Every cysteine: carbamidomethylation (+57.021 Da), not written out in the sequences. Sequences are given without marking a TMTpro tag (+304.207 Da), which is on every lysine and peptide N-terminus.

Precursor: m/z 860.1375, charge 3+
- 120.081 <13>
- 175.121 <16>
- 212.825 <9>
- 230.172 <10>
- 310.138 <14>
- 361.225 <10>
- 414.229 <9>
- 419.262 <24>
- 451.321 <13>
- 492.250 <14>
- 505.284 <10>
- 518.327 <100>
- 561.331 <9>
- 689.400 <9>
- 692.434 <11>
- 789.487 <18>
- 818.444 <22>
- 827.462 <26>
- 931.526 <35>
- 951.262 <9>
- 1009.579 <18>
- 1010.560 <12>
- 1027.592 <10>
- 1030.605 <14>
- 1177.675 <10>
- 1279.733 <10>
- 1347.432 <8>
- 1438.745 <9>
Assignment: NVPPDLSICTFVLEQSLSVR
ID confidence: very strong
Mods: only the fixed ones
Theoretical neutral mass: 2577.3797 Da
Intensity explained: 72%
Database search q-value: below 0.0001
Protein: Ryanodine receptor 2 (Ryr2, E9Q401)
Position in protein: 57-76
Protein's organism: Mus musculus
Explained peaks:
ion	m/z
y1	175.121
y3	361.225
y5	561.331
y6	689.400
y7	818.444
y8	931.526
y9	1030.605
y10	1177.675
y12	1438.745
b1	419.262
b2	518.327
b5	827.462
b7	1027.592
b7-H2O	1009.579
b7-NH3	1010.560
immonium F	120.081

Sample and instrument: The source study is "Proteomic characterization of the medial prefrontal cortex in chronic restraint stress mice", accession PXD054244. Origin (species): Mus musculus. The sample: material: medial prefrontal cortex. Proteins were proteolysed with trypsin. Instrument for these spectra: Orbitrap Fusion Lumos.